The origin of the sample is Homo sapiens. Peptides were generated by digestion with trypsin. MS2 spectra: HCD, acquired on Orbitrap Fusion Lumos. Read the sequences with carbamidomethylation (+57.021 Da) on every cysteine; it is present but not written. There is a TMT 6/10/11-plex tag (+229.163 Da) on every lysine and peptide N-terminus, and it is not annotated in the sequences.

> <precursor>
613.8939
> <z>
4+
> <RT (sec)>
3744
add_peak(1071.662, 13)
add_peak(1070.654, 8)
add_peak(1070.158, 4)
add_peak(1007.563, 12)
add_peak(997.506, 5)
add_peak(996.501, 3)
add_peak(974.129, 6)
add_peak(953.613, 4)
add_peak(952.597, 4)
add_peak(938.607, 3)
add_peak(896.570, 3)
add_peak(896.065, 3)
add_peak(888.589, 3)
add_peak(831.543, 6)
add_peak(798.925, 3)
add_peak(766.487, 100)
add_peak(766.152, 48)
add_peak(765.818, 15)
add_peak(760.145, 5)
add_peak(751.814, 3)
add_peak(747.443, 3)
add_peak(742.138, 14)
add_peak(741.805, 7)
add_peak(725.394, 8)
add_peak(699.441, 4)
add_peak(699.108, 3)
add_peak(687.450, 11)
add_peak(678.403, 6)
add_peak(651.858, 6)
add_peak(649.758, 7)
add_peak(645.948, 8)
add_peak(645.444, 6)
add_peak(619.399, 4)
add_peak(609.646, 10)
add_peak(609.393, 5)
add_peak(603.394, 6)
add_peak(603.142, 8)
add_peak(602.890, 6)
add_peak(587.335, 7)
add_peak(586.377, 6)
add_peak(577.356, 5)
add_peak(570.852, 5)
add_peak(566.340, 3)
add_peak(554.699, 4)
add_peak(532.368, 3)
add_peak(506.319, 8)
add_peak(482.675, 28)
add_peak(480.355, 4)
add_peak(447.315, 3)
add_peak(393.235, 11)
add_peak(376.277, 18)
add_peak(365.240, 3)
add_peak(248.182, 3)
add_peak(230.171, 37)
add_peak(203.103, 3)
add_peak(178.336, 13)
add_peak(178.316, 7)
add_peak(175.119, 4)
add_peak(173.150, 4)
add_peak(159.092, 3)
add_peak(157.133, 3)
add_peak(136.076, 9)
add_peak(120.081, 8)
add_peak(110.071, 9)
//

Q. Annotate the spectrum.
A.
230.171 tag ion
482.675 y6(3+)
376.277 y1
1007.563 b7
687.450 y12(3+)
393.235 b1
609.646 p-H2O(4+)+i
136.076 imm(Y)
506.319 b2
649.758 y11(3+)
678.403 b4
974.129 y11(2+)
831.543 y8(2+)
577.356 b3
609.393 p-H2O(4+)
480.355 y4(2+)
554.699 y8(3+)
365.240 a1
938.607 y10(2+)
747.443 b9(2+)

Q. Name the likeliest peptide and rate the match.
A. YIATITDKELLKK (near certain, 99%)